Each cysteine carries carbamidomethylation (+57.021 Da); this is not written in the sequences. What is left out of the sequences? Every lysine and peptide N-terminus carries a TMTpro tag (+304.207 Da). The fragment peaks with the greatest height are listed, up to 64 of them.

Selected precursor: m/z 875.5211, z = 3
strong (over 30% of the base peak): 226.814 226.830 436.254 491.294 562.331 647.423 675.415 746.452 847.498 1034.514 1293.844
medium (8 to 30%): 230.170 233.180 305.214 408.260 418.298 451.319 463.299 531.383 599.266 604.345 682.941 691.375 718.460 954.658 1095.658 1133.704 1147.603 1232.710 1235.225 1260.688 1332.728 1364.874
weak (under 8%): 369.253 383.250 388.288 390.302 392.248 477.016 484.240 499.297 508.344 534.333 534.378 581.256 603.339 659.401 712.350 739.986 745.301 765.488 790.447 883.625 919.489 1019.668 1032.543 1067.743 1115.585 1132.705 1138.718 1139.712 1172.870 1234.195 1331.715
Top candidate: MPASLDDLLAPELAKK, probability 0.99
Formula: C100[13C]21H205N21[15N]6O33S | Intensity explained: 38% | Cleavages seen: 12 of 15 | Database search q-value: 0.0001 | Species: Bdellovibrio bacteriovorus | Measured neutral mass: 2623.541 Da | Residues the ladder does not order: P2-A3, L5-D6, P11-E12
Assignments: whole tag at 305.214, a1 at 408.260, b1 at 436.254, y1 at 451.319, internal PASLD at 484.240, y4^2 at 534.378, internal PASLDD at 599.266, b3 at 604.345, y6^2 at 647.423, y7^2 at 682.941, b4 at 691.375, y2 at 883.625, b6 at 919.489, y3 at 954.658, b7 at 1034.514, y4 at 1067.743, b8 at 1147.603, b9 at 1260.688, y6 at 1293.844, b10 at 1331.715, b10 13C at 1332.728, y7 at 1364.874

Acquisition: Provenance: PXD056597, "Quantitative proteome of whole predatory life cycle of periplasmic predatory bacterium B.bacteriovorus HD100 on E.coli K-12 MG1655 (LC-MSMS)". This sample is of Bdellovibrio bacteriovorus HD100 origin. Experimental condition: strain: HD100 and K-12 MG1655; material: cell pellet; genotype: wild type; medium: Ca/HEPES buffer. The digestion used trypsin. MS used: Orbitrap Fusion Lumos.